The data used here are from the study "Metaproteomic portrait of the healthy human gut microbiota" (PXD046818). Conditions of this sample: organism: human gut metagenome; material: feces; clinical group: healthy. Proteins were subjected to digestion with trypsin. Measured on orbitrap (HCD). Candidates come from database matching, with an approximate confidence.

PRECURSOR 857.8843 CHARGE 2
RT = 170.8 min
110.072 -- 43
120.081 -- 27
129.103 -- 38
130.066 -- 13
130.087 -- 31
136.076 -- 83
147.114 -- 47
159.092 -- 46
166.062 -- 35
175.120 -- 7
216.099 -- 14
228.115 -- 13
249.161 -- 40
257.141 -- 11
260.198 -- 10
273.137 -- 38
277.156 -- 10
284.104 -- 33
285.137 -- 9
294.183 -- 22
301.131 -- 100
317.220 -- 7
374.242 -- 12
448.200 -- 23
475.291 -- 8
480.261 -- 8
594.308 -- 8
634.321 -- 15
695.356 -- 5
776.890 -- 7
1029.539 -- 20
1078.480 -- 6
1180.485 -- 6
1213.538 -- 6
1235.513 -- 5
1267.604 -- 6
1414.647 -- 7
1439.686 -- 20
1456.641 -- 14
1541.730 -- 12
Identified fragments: 147.114 (y1), 294.183 (y2), 480.261 (y3), 594.308 (y4), 695.356 (y5), 1414.647 (y11), 301.131 (b2), 448.200 (b3), 1235.513 (b10), 129.103 (y1-H2O), 130.087 (y1-NH3), 277.156 (y2-NH3), 273.137 (a2), 216.099 (int(NT)), 257.141 (int(HF-CO)), 285.137 (int(HF)), 110.072 (immonium H), 120.081 (immonium F), 136.076 (immonium Y), 159.092 (immonium W)
Rank 1: YHFQDNTNTNWFK (99%)
Calculated mass: 1713.7536 Da; Precursor error: +0.3 ppm; Explained intensity: 67%; Precursor neutral mass: 1713.754 Da